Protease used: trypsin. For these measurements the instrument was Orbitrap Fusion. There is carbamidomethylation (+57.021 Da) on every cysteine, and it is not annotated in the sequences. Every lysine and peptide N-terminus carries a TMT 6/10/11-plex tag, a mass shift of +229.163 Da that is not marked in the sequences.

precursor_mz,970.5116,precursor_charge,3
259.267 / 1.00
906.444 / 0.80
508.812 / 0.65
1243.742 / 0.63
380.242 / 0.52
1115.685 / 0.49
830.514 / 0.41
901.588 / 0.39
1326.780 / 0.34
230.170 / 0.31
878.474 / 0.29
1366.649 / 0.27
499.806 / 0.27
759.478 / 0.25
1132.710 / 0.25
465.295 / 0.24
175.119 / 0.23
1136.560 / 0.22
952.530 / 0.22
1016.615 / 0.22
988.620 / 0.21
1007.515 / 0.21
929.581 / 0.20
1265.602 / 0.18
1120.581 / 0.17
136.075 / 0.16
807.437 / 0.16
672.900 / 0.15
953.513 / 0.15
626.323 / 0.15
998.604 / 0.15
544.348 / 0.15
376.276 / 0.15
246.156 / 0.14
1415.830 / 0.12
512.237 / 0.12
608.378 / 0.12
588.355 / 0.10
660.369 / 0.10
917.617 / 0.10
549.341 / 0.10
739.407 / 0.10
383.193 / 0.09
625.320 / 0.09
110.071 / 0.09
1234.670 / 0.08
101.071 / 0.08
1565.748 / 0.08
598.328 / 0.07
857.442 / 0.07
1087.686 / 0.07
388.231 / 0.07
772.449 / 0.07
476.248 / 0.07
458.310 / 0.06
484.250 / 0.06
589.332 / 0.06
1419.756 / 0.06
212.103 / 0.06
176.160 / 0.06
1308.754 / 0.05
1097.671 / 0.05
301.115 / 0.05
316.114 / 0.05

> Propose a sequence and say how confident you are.
1. KGDAVSVQTAQTEEEAFALTEAR - high, 99%

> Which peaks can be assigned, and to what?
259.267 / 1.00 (?)
906.444 / 0.80 (?)
508.812 / 0.65 (b6^2)
1243.742 / 0.63 (b8)
380.242 / 0.52 (b3^2)
1115.685 / 0.49 (b7)
830.514 / 0.41 (b4)
901.588 / 0.39 (a5)
1326.780 / 0.34 (b9-18)
230.170 / 0.31 (tag ion)
878.474 / 0.29 (y8)
1366.649 / 0.27 (y12)
499.806 / 0.27 (b6-18^2)
759.478 / 0.25 (b3)
1132.710 / 0.25 (?)
465.295 / 0.24 (b5^2)
175.119 / 0.23 (y1)
1136.560 / 0.22 (y10)
952.530 / 0.22 (?)
1016.615 / 0.22 (b6)
988.620 / 0.21 (a6)
1007.515 / 0.21 (y9)
929.581 / 0.20 (b5)
1265.602 / 0.18 (y11)
1120.581 / 0.17 (?)
136.075 / 0.16 (?)
807.437 / 0.16 (y7)
672.900 / 0.15 (b9^2)
953.513 / 0.15 (?)
626.323 / 0.15 (?)
998.604 / 0.15 (b6-18)
544.348 / 0.15 (?)
376.276 / 0.15 (?)
246.156 / 0.14 (y2)
1415.830 / 0.12 (b10)
512.237 / 0.12 (?)
608.378 / 0.12 (?)
588.355 / 0.10 (?)
660.369 / 0.10 (y6)
917.617 / 0.10 (?)
549.341 / 0.10 (b7-18^2)
739.407 / 0.10 (?)
383.193 / 0.09 (?)
625.320 / 0.09 (?)
110.071 / 0.09 (?)
1234.670 / 0.08 (?)
101.071 / 0.08 (imm Q)
1565.748 / 0.08 (y14)
598.328 / 0.07 (?)
857.442 / 0.07 (?)
1087.686 / 0.07 (a7)
388.231 / 0.07 (?)
772.449 / 0.07 (b11^2)
476.248 / 0.07 (y4)
458.310 / 0.06 (?)
484.250 / 0.06 (?)
589.332 / 0.06 (y5)
1419.756 / 0.06 (?)
212.103 / 0.06 (?)
176.160 / 0.06 (?)
1308.754 / 0.05 (?)
1097.671 / 0.05 (b7-18)
301.115 / 0.05 (?)
316.114 / 0.05 (?)

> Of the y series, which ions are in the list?
y1, y2, y4, y5, y6, y7, y8, y9, y10, y11, y12 and y14.

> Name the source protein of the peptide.
Glycolate oxidase subunit GlcD (glcD, P94535), residues 301 to 323.

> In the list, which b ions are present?
b3, b4, b5, b6, b7, b8, b9, b10 and b11.